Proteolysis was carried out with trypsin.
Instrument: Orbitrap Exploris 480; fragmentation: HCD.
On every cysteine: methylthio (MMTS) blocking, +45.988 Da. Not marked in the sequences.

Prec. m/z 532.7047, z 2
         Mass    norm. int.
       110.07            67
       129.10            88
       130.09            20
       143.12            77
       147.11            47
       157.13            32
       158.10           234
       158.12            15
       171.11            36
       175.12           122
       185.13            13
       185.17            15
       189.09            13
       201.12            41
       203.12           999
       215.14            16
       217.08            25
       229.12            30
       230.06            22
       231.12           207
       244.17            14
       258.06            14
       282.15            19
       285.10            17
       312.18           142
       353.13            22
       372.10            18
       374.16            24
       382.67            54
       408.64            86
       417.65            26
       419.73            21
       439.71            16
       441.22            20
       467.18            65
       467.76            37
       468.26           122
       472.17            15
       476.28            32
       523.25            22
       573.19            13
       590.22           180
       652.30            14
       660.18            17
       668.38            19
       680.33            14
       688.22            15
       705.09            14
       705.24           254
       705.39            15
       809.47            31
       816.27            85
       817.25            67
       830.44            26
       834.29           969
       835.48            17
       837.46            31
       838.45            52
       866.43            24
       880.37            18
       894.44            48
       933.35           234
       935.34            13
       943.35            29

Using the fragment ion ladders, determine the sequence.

With a charge of 2+, the precursor at m/z 532.7047 amounts to 1063.395 Da as a neutral molecule.

y ions: C-terminus first, starting mass water plus a proton (19.018):
y1 175.12: +156.10 = R
y2 312.18: +137.06 = H
y3 441.22: +129.04 = E
y4 590.22: +149.00 = C(+45.99)
y5 705.24: +115.02 = D
y6 834.29: +129.05 = E
y7 933.35: +99.06 = V
Last y ion to MH+: 131.05 = M

It matches MVEDCEHR, which is 1063.389 Da by calculation.

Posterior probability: 99%
Interpreted peaks: imm(H) (110.07), y1 (175.12), internal-VE-CO (201.12), a2 (203.12), internal-VE (229.12), b2 (231.12), y2 (312.18), y5++ (353.13), y6-H2O++ (408.64), y6++ (417.65), y3 (441.22), y7++ (467.18), y4-NH3 (573.19), y4 (590.22), y5-NH3 (688.22), y5 (705.24), y6-H2O (816.27), y6-NH3 (817.25), y6 (834.29), y7 (933.35)